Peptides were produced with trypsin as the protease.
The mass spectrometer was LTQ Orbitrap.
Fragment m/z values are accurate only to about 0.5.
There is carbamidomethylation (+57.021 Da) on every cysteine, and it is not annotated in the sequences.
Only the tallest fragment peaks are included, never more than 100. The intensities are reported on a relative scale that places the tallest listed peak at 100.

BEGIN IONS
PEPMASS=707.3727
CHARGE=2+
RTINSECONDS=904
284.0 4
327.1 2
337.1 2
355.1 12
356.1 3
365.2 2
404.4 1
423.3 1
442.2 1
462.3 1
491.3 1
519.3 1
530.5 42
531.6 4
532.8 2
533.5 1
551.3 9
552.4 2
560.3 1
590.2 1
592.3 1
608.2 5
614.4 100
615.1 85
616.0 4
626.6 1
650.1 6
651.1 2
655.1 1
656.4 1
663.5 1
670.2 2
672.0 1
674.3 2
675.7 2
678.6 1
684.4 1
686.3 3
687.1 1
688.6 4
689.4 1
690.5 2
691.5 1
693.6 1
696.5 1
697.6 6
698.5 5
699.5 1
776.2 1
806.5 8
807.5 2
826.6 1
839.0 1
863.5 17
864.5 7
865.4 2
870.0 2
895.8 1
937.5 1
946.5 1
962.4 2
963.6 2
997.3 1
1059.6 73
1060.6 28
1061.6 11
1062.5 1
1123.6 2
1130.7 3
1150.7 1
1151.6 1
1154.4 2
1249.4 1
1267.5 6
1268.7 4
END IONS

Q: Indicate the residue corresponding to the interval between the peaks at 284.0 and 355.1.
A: The gap amounts to 71.1; the matching residue is alanine (A) at residue mass 71.0.

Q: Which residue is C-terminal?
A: Residue: lysine (K).

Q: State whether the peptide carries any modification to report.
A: No modifications to list.

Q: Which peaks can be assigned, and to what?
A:
y7: 806.5
y8 +G: 863.5
y9 +V: 962.4
y10 +P: 1059.6
y10(2+): 530.5
y11 +A: 1130.7
y12(2+) +P: 614.4
y13(2+) +A: 650.1
b3 +DAP: 284.0
b4 +A: 355.1
b6 +PV: 551.3
b7 +G: 608.2
b13: 1267.5
a4: 327.1
b4 iso1: 356.1
b6 iso1: 552.4
y7 iso1: 807.5
y8 iso1: 864.5
y10 iso1: 1060.6
b13 iso1: 1268.7

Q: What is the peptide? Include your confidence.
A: DAPAPVGPYSQAIK
Match confidence: confident, 99%
Also possible: none close

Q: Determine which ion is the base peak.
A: The peak at m/z 614.4 is the ion y12(2+), which here means the last 12 residues (PAPVGPYSQAIK), charge 2+.

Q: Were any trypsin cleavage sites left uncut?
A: Zero missed sites.